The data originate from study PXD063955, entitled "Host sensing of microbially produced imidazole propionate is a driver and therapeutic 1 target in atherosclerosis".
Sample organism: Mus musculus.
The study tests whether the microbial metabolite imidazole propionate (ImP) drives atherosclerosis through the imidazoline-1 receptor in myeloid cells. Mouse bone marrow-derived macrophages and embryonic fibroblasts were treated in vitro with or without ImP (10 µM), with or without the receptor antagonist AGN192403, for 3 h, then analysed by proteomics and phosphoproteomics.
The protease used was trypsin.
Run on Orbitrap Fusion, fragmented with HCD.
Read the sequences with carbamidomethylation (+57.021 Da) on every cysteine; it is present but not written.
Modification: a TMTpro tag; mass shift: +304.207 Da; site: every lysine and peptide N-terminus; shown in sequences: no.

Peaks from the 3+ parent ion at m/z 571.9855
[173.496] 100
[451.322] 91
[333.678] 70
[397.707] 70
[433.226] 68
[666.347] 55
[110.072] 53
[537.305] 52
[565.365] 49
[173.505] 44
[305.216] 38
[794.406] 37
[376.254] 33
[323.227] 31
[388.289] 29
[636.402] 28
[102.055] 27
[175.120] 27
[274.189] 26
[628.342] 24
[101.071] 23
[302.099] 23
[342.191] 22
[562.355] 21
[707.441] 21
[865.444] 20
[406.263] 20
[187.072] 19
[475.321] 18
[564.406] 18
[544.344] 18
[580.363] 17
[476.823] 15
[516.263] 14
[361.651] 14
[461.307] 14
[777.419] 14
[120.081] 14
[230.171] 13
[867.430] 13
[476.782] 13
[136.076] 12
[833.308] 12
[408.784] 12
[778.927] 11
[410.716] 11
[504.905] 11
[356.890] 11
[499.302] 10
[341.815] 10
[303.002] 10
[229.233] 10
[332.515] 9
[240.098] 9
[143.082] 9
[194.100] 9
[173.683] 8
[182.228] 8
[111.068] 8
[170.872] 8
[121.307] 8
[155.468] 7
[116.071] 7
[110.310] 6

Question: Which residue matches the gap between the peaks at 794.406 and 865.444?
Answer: The interval measures 71.038 and matches alanine (A), residue mass 71.037.

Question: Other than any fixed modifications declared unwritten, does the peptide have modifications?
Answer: No, none.

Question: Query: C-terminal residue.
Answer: It is lysine (K).

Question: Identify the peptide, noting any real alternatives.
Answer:
1) TMEQAAAAANK (very strong)

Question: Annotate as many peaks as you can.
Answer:
  451.322 y1
  666.347 b3
  537.305 b2
  565.365 y2
  305.216 cleaved tag
  794.406 b4
  636.402 y3
  102.055 immonium E
  101.071 immonium Q
  707.441 y4
  865.444 b5
  406.263 b1

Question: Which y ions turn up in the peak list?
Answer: y1, y2, y3 and y4.

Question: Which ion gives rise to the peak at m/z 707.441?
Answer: The annotation at m/z 707.441 is y4, which stands for the last 4 residues (AANK), charge 1+.